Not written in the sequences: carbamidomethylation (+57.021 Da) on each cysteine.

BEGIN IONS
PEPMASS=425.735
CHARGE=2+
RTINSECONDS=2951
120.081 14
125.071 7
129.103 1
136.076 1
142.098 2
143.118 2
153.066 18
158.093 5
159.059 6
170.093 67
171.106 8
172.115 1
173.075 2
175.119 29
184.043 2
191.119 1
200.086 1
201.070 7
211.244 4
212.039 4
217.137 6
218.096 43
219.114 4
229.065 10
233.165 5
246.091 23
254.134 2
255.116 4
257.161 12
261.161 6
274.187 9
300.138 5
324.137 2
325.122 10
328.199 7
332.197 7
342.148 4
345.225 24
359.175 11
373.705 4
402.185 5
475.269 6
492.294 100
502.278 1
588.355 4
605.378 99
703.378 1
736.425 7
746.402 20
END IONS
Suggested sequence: NMLFAVR
Assignment confidence: firm
Backbone bonds with an ion: 6 of 6
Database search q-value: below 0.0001
Protein: Monooxygenase (BruAb1_0763, Q57E03)
Residues: 372-378
Measured neutral mass: 849.455 Da
Assigned peaks: immonium F 120.081, y_1-NH3 158.093, y_1 175.119, int FA-CO 191.119, a_2 218.096, int FA 219.114, b_2-NH3 229.065, int LF-CO 233.165, b_2 246.091, y_2-NH3 257.161, int LF 261.161, y_2 274.187, y_3-NH3 328.199, int LFA 332.197, b_3-NH3 342.148, y_3 345.225, b_3 359.175, y_4-NH3 475.269, y_4 492.294, y_5-NH3 588.355, y_5 605.378, y_6 736.425

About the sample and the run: Sample from Brucella abortus. Sample details: strain: 104-M; material: cells. Digestion enzyme: trypsin. MS instrument: Q Exactive.